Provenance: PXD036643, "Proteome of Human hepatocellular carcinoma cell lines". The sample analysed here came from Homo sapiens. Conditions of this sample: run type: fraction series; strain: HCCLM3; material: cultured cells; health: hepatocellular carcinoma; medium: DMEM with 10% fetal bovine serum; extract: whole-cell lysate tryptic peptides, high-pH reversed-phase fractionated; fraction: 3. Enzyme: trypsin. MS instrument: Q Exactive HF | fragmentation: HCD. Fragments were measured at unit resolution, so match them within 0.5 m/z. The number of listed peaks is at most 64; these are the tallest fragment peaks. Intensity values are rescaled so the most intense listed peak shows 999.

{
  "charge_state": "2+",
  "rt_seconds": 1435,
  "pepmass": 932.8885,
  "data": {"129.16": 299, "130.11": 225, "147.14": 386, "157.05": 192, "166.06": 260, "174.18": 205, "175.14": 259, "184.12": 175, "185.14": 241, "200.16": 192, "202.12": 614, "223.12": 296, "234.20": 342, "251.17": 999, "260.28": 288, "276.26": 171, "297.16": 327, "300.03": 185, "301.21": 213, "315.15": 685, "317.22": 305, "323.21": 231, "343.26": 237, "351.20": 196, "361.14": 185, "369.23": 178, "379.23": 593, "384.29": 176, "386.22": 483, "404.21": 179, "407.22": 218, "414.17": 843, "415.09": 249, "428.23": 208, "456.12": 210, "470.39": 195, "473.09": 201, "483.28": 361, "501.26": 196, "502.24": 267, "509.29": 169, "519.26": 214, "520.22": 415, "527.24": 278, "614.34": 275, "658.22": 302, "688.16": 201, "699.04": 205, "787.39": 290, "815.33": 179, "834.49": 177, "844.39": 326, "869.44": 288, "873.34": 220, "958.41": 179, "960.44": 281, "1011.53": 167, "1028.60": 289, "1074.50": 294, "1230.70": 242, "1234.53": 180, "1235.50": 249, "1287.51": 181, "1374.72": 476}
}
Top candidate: NSDSNLC[+57.0215]NSC[+57.0215]GHQMLK
Reliability: confident
Alternatives: n/a
Modified residues: carbamidomethylation on C7 and carbamidomethylation on C10 | Formula: C71H117N25O28S3 | Monoisotopic mass: 1863.7662 Da | Explained intensity: 29% | Bonds covered: 10 of 15 | From protein: cGMP-inhibited 3',5'-cyclic phosphodiesterase 3B (PDE3B, Q13370) | Location: 570-585 | Species: Homo sapiens | Observed mass: 1863.762 Da | Order taken from the database: N1-S2, N5-L6, C10-H12, Q13-M14
Matched peaks: 129.16 = y1-H2O; 147.14 = y1; 174.18 = a2; 184.12 = b2-H2O; 185.14 = b2-NH3; 202.12 = b2; 260.28 = y2; 300.03 = b3-NH3; 317.22 = b3; 386.22 = b4-H2O; 404.21 = b4; 501.26 = b5-NH3 or y4-H2O; 502.24 = y4-NH3; 519.26 = y4; 614.34 = b6-NH3; 873.34 = y7; 960.44 = y8; 1074.50 = y9; 1234.53 = y10